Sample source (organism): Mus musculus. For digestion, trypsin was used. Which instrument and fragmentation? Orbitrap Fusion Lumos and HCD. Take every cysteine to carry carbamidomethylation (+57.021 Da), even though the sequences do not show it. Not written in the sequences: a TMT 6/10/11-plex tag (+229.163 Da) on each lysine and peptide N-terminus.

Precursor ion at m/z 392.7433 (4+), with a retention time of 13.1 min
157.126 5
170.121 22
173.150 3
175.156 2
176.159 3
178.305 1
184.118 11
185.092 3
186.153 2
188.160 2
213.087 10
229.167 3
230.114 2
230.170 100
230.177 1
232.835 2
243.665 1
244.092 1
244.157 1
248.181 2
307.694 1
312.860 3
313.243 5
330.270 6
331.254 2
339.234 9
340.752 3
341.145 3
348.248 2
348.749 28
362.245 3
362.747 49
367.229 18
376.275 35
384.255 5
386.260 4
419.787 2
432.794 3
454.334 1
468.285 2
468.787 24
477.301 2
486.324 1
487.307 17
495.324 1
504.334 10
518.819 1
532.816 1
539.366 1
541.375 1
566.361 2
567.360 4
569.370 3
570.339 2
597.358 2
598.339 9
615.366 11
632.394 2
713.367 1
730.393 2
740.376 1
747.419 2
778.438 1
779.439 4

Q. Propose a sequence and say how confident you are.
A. HKPDQQK
Reliability: 99%

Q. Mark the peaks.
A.
- b1^2, 184.118
- internal PD-28, 185.092
- internal PD, 213.087
- cleaved tag, 230.170
- internal DQ, 244.092
- y2-17^2, 244.157
- b4^3, 312.860
- a1, 339.234
- internal PDQ, 341.145
- b2^2, 362.747
- b1, 367.229
- y1, 376.275
- b4^2, 468.787
- y2-18, 486.324
- y2-17, 487.307
- y2, 504.334
- b5^2, 532.816
- y3-17, 615.366
- y3, 632.394
- y4-17, 730.393
- y4, 747.419

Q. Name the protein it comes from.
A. Transketolase (Tkt, P40142), residues 5 to 11.

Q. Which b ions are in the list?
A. b1, b2, b4 and b5.